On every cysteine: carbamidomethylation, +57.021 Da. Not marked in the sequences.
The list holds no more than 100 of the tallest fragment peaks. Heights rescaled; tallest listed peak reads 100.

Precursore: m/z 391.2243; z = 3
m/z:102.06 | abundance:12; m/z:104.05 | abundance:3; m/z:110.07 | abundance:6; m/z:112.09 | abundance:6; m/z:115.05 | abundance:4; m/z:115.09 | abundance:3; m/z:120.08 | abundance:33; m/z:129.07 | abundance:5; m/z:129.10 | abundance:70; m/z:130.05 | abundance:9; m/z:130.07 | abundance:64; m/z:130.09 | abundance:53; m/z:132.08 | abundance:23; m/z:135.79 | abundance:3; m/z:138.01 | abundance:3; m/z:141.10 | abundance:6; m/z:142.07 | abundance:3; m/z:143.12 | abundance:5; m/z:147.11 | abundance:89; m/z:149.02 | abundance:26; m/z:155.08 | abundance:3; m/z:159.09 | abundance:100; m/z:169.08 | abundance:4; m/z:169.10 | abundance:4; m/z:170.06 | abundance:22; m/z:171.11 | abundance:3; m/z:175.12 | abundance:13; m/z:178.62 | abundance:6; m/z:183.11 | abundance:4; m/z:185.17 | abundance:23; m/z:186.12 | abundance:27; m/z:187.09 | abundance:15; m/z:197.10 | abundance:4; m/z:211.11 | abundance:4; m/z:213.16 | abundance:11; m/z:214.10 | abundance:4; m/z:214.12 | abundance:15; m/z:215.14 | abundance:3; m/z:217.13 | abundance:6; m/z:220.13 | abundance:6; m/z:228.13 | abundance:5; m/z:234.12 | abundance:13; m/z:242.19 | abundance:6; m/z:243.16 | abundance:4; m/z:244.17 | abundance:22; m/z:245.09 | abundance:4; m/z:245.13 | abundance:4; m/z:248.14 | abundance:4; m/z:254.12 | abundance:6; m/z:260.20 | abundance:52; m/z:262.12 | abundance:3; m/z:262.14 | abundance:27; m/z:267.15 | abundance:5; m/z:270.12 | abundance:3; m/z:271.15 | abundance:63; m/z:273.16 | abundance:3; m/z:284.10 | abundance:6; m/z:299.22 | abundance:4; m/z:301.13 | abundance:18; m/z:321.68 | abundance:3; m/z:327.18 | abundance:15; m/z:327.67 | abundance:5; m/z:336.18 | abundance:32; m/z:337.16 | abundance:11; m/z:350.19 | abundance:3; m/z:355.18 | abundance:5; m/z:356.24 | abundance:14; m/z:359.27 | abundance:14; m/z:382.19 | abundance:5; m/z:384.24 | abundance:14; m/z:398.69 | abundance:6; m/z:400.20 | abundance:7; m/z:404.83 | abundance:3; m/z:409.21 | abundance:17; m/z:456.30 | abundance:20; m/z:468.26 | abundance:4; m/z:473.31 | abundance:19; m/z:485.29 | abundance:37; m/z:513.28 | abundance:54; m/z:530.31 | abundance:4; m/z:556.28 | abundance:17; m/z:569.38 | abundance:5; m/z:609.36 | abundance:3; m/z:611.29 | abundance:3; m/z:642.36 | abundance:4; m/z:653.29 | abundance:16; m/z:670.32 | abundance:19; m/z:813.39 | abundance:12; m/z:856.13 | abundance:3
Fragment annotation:
147.11,y1
260.20,y2
359.27,y3
473.31,y4
115.05,b2
271.15,b3
384.24,b4
513.28,b5
813.39,b7
129.10,y1-18
130.09,y1-17
242.19,y2-18
642.36,y5-17
321.68,y5-17(2+)
254.12,b3-17
248.14,b5-18(2+)
398.69,b7-17(2+)
243.16,a3
356.24,a4
485.29,a5
400.20,WNV internal
102.06,immonium E
112.09,immonium R-17
159.09,immonium W
Shortlist:
1. GGRLEWNVLK (very strong)
Precursor mass error: +0.1 ppm
Intensity explained: 49%
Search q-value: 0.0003
Taxon: Neurospora crassa
Precursor neutral mass: 1170.651 Da
Order not shown by the fragments: none

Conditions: Source organism: Neurospora crassa. Sample conditions: strain: FGSC 2489; genotype: wild type; medium: Vogel's salts, pre-grown on 2% sucrose; treatment: cellobiose; dose: 0.5%; time: 2 minute. The protease used was trypsin. Instrument | Q Exactive.